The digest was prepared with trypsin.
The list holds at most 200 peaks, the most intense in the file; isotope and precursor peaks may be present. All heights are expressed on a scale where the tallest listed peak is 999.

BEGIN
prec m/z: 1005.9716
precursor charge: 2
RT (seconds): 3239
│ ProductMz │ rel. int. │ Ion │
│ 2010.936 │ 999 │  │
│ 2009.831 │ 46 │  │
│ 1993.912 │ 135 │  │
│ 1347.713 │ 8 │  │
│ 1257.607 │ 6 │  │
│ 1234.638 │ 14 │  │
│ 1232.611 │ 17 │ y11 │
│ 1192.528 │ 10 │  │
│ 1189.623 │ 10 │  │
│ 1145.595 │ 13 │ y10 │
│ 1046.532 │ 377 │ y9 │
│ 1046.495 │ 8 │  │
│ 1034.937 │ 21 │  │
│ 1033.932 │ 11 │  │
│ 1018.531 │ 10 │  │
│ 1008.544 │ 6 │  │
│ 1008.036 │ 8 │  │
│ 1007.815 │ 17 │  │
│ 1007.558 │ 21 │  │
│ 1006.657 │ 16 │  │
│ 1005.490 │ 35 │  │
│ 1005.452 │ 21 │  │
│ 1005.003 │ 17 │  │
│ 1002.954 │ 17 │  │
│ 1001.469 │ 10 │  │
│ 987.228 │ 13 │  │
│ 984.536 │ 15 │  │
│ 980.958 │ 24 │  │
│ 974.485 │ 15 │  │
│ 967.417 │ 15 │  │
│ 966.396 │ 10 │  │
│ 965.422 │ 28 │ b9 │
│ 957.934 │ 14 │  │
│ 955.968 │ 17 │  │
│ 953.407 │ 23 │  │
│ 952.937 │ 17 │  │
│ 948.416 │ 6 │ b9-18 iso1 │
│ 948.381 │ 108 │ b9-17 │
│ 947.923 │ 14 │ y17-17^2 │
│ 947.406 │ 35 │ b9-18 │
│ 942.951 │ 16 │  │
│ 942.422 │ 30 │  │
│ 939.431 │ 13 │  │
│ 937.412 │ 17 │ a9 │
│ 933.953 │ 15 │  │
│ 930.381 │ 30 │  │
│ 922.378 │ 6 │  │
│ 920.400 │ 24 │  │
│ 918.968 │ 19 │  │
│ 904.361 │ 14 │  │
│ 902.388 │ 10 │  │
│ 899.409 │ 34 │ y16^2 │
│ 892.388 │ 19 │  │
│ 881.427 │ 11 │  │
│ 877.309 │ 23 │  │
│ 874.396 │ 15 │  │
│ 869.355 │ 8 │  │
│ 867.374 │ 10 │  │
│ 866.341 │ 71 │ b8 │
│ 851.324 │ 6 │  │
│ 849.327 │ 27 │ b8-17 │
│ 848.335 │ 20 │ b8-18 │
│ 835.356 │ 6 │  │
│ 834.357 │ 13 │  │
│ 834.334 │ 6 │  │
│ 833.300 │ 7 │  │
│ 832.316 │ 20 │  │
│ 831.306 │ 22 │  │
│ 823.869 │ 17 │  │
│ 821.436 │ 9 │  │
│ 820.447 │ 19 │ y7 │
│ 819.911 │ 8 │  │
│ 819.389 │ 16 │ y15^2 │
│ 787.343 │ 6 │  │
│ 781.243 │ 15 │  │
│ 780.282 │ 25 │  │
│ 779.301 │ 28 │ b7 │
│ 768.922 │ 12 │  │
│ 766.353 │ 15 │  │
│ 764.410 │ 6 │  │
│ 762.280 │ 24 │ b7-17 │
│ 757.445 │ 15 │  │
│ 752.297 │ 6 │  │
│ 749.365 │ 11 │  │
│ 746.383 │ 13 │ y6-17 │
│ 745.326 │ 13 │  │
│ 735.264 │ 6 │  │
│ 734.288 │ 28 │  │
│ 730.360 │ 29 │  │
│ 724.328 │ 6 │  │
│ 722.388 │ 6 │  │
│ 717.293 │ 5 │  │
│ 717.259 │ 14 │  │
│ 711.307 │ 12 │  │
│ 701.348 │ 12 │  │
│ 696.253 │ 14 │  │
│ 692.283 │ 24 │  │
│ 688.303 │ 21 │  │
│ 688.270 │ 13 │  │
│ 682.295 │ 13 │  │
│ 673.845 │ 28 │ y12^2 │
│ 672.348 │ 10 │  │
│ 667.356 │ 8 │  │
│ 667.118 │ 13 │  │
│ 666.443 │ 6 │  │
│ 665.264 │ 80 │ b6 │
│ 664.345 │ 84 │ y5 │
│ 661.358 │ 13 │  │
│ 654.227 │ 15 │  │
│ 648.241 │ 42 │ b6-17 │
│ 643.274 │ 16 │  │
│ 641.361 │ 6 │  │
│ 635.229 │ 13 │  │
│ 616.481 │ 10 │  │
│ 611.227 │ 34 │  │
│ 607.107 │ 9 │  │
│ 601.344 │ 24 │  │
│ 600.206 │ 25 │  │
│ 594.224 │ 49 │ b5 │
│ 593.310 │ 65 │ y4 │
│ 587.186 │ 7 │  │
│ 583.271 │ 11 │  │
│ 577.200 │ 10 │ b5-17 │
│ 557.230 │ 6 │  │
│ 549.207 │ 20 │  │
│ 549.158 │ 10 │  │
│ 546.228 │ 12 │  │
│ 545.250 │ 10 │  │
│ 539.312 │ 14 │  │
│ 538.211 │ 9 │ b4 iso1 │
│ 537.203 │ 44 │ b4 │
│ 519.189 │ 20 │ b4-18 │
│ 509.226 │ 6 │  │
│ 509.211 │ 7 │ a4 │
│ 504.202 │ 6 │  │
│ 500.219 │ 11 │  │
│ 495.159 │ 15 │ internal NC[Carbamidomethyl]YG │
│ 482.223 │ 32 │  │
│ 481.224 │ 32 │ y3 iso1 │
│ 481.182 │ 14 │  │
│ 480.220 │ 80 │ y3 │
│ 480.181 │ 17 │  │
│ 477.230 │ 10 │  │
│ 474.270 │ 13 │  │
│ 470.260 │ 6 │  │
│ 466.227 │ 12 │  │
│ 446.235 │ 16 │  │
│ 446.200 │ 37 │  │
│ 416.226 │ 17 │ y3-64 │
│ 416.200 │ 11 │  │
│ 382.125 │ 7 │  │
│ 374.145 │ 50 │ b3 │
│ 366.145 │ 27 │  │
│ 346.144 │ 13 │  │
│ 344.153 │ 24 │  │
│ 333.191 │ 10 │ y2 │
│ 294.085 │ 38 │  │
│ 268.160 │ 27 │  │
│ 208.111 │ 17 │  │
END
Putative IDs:
1. VNC[Carbamidomethyl]YGANSVPEGVAIM[Oxidation]WK - 0.99
Precursor error: -2.6 ppm
Neutral mass: 2009.929 Da